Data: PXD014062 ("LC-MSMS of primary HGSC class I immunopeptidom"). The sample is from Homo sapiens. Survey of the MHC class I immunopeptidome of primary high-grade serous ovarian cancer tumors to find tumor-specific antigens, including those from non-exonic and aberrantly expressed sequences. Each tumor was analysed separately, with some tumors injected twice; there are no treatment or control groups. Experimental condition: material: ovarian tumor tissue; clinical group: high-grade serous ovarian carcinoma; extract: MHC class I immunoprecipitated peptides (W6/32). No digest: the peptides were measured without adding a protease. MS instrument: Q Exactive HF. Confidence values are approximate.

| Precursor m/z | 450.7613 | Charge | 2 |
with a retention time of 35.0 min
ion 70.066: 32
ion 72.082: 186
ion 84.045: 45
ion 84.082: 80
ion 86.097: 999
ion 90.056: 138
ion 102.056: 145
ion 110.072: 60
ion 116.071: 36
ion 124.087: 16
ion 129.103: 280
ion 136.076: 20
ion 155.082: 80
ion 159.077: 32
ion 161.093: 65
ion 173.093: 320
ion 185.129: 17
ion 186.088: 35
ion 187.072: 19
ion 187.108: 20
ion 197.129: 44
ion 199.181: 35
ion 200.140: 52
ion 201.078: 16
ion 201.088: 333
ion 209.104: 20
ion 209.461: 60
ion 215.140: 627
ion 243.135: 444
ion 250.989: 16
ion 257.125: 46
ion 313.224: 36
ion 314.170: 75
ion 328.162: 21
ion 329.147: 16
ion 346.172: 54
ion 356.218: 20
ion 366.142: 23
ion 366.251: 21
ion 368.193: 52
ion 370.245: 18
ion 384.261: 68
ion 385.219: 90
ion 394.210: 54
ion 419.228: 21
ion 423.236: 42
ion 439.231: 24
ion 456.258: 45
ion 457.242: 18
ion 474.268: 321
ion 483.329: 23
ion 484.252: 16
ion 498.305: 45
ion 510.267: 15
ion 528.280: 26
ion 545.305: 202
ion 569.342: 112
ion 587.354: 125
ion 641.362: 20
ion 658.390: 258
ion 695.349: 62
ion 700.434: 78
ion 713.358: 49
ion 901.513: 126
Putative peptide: LEIAKANAA
Certainty: 0.65
Other possibilities: AELLKQGAA (prob. 0.35)
Measured neutral mass: 899.508 Da
Peak identities for the leading candidate:
imm. L/I	86.097
a(2)	215.140
b(2)	243.135
y(5)	474.268
y(7)	658.390
y(6)	545.305
imm. E	102.056
y(1)	90.056
int AKAN	385.219
imm. K-NH3	84.082
int EIA	314.170
int IAKA	384.261
y(2)	161.093
y(4)	346.172
int AK	200.140
y(3)-H2O	257.125
imm. E-H2O	84.045
int IAK	313.224
int AN	186.088
y(6)-NH3	528.280
y(4)-H2O	328.162
b(3)	356.218
y(7)-NH3	641.362
y(5)-NH3	457.242
int IA	185.129
y(4)-NH3	329.147